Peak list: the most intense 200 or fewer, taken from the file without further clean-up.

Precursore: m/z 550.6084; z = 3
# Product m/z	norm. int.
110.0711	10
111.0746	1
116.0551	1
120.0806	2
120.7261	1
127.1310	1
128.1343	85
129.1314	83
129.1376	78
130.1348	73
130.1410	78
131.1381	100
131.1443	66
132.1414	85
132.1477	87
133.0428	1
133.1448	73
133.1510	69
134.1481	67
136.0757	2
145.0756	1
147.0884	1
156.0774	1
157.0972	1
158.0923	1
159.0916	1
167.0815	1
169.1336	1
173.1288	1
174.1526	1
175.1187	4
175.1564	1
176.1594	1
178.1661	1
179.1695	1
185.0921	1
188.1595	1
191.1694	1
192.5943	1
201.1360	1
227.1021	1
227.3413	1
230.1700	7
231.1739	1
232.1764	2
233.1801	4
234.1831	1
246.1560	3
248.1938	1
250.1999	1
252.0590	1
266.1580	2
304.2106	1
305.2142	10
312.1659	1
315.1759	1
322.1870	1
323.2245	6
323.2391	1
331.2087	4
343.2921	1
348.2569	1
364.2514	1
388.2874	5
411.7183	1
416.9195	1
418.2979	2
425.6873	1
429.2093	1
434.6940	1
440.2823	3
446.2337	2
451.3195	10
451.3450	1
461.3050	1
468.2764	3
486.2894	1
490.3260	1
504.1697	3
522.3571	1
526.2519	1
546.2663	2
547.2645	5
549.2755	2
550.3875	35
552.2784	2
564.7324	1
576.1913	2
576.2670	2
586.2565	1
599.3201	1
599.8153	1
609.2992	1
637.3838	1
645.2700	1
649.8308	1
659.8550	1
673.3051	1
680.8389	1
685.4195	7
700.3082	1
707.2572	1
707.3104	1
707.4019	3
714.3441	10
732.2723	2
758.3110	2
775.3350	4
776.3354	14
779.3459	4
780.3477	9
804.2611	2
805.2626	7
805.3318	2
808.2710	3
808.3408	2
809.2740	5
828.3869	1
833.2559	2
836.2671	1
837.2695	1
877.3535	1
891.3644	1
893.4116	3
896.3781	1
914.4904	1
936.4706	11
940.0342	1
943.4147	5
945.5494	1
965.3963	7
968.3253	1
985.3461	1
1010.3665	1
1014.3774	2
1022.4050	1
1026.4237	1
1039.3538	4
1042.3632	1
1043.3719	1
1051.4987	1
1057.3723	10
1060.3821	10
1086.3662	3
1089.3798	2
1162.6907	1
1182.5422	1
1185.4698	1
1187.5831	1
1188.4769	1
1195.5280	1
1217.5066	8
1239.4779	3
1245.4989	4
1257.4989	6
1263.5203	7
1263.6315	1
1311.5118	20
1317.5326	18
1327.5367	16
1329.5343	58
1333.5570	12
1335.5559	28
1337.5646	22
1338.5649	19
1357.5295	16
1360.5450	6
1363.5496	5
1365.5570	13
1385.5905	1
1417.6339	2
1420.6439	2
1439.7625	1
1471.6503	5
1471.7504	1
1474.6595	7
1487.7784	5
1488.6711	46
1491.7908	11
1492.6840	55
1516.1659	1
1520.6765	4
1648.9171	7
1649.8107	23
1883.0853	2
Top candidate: (+304.21)-YMDNDYAK(+304.21) and a sodium ion in place of a proton (+21.982 Da), position not fixed by the fragments - 40%; another sequence or form - 60%
Peak identities: 127.1310 = reporter, 128.1343 = reporter, 129.1314 = reporter, 129.1376 = reporter, 130.1348 = reporter, 130.1410 = reporter, 131.1381 = reporter, 131.1443 = reporter, 132.1414 = reporter, 132.1477 = reporter, 133.1448 = reporter, 133.1510 = reporter, 134.1481 = reporter, 136.0757 = Imm-Y, 305.2142 = cleaved tag, 411.7183 = y4^2, 440.2823 = a1, 451.3195 = y1, 468.2764 = b1, 522.3571 = y2, 526.2519 = y6^2, 599.3201 = b2, 685.4195 = y3, 714.3441 = b3, 828.3869 = b4, 936.4706 = y5, 965.3963 = b5, 1051.4987 = y6, 1182.5422 = y7, 1649.8107 = precursor

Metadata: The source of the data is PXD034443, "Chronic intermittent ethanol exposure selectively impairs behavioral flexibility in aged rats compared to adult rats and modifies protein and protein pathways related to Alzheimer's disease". The origin of the sample is Rattus norvegicus. The sample: material: hippocampus; time: aged (70 weeks old at start); tmt mix: ethanol gavage and water gavage rats; fraction: 23. enzyme=trypsin. Measurements were performed with Q Exactive HF as the instrument.